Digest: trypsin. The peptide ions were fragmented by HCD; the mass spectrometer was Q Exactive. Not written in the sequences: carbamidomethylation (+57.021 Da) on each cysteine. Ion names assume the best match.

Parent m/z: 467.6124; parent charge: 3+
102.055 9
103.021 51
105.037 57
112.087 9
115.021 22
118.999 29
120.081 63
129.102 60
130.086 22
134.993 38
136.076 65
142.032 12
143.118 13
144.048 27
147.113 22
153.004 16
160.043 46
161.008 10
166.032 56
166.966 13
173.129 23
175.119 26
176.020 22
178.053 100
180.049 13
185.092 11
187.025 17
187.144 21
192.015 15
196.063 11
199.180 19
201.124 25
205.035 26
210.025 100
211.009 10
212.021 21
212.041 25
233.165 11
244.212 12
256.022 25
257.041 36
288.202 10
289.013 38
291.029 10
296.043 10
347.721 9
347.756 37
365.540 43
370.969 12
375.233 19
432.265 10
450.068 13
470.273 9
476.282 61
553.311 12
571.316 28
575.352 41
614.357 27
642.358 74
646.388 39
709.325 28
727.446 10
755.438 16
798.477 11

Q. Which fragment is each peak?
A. 102.055 (imm. E), 112.087 (imm. R-NH3), 175.119 (y1), 375.233 (y3), 470.273 (b4), 476.282 (y4), 553.311 (b5-H2O), 571.316 (b5), 575.352 (y5), 614.357 (y12-NH3^2), 642.358 (b6), 646.388 (y6), 727.446 (a7), 755.438 (b7)

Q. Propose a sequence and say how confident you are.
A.
- RLAETAIAVTLSR [0.99]

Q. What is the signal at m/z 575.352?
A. It is y5 at m/z 575.352: the last 5 residues (VTLSR), charge 1+.

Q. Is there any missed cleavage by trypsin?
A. n = 1; after R1.

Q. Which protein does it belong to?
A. Ripening-related protein-like (Q8L8T0), residues 69 to 81 (not unique: other genes encoding it, 2).

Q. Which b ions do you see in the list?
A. b4, b5, b6 and b7.